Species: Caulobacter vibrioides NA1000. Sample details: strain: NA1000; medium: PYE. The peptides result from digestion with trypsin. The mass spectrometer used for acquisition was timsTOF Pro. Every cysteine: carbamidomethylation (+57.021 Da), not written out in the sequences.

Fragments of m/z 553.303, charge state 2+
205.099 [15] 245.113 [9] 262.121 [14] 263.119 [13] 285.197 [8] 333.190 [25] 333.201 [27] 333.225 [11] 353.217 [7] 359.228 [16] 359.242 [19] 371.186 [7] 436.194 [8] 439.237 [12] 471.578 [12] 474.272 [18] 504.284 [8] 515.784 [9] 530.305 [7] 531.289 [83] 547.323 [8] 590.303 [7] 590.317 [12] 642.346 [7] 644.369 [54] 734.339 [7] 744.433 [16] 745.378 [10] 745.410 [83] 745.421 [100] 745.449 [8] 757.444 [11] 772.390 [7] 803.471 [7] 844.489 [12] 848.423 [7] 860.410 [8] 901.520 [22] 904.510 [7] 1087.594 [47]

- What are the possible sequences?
  GFGVTLGN[Deamidated]ALR - 0.99

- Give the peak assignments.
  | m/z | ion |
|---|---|
| 205.099 | b2 |
| 262.121 | b3 |
| 359.242 | y3 |
| 474.272 | y4 |
| 515.784 | y10-H2O^2 |
| 531.289 | y5 |
| 644.369 | y6 |
| 745.421 | y7 |
| 844.489 | y8 |
| 901.520 | y9 |